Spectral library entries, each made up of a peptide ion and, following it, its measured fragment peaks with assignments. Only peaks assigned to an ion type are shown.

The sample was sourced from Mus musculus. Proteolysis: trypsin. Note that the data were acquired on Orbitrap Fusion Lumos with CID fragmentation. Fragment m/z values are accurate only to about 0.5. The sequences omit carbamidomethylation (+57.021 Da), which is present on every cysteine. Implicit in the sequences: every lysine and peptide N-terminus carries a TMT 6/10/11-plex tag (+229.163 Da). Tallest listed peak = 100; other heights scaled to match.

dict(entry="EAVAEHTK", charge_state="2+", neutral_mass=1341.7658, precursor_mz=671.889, peaks=[(331.25,10,"a1"),(359.22,32,"b1"),(360.19,3,"b1 13C"),(372.26,41,"y4^2+"),(376.28,37,"y1"),(377.23,3,"y1 13C"),(402.27,8,"a2"),(430.22,44,"b2"),(431.15,4,"b2 13C"),(459.34,4,"y2-H2O"),(477.35,46,"y2"),(478.23,6,"y2 13C"),(501.34,11,"a3"),(529.32,60,"b3"),(596.38,8,"y3-H2O"),(600.36,41,"b4"),(601.33,10,"b4 13C"),(614.39,72,"y3"),(615.42,10,"y3 13C"),(663.03,100,"p-H2O^2+"),(725.46,8,"y4-H2O"),(729.39,62,"b5"),(730.42,13,"b5 13C"),(743.48,34,"y4"),(744.36,3,"y4 13C"),(796.43,3,"y5-H2O"),(814.51,65,"y5"),(815.44,10,"y5 13C"),(866.46,26,"b6"),(867.50,6,"b6 13C"),(895.57,2,"y6-H2O"),(913.54,32,"y6"),(914.57,7,"y6 13C"),(939.56,2,"a7"),(967.60,16,"b7"),(968.63,3,"b7 13C"),(984.62,33,"y7"),(985.60,16,"y7 13C")])
Confidence in the match: 99%

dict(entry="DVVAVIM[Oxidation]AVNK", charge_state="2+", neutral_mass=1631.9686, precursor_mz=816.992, peaks=[(345.16,37,"b1"),(444.24,40,"b2"),(490.28,47,"y2"),(543.36,59,"b3"),(614.36,52,"b4"),(660.45,42,"y4"),(713.46,100,"b5"),(826.51,31,"b6"),(920.58,60,"y6"),(973.67,30,"b7"),(1019.61,34,"y7"),(1026.63,33,"b8-H2O"),(1090.71,55,"y8"),(1189.76,33,"y9")])
Confidence in the match: 99%

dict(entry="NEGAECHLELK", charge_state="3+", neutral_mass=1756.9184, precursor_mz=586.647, peaks=[(344.22,4,"b1"),(376.26,34,"y1"),(377.25,5,"y1 13C"),(435.01,18,"y5^2+"),(473.19,8,"b2"),(489.39,44,"y2"),(490.36,12,"y2 13C"),(514.55,100,"b7^2+ or y6^2+"),(570.97,59,"b8^2+"),(580.98,13,"p-H2O^3+"),(600.35,9,"y3-H2O"),(601.45,11,"b4 or y3-NH3"),(618.39,64,"y3"),(619.39,33,"y3 13C"),(635.61,67,"b9^2+"),(730.42,32,"b5"),(731.48,48,"y4"),(732.49,23,"y4 13C"),(868.56,3,"y5"),(890.41,24,"b6")])
Confidence in the match: 99%

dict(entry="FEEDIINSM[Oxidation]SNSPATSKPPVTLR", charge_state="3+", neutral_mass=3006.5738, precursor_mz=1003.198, peaks=[(682.47,55,"y6"),(683.45,15,"y6 13C"),(698.75,42,"y11^2+"),(750.46,54,"b4"),(751.43,17,"b4 13C"),(842.70,16,"y14^2+"),(863.41,26,"b5"),(864.37,13,"b5 13C"),(976.43,100,"b6"),(977.57,11,"b6 13C"),(1129.93,27,"y19^2+"),(1163.86,45,"b17^2+"),(1393.65,16,"b10-H2O"),(1395.90,35,"y11"),(1396.87,22,"y11 13C")])
Confidence in the match: 99%

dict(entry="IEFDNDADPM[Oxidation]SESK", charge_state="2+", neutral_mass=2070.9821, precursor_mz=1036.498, peaks=[(463.33,5,"y2"),(734.45,19,"b4"),(735.38,3,"b4 13C"),(905.50,7,"y6-H2O"),(923.54,61,"y6"),(924.51,8,"y6 13C"),(963.51,30,"b6"),(964.51,6,"b6 13C"),(1109.58,10,"y8"),(1149.57,100,"b8"),(1150.60,19,"b8 13C"),(1338.60,13,"y10"),(1339.67,2,"y10 13C")])
Confidence in the match: 99%

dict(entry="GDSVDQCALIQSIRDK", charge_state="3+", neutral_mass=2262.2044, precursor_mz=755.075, peaks=[(287.23,2,"b1"),(374.19,3,"a2"),(376.25,9,"y1"),(402.23,29,"b2"),(403.23,3,"b2 13C"),(491.30,3,"y2"),(703.37,13,"b5"),(704.30,3,"b5 13C"),(781.10,22,"y11^2+"),(847.52,3,"y5"),(931.69,100,"y14^2+"),(944.65,16,"b15^2+"),(975.57,4,"y6"),(1062.49,3,"b8"),(1088.65,2,"y7"),(1175.61,3,"b9")])
Confidence in the match: 99%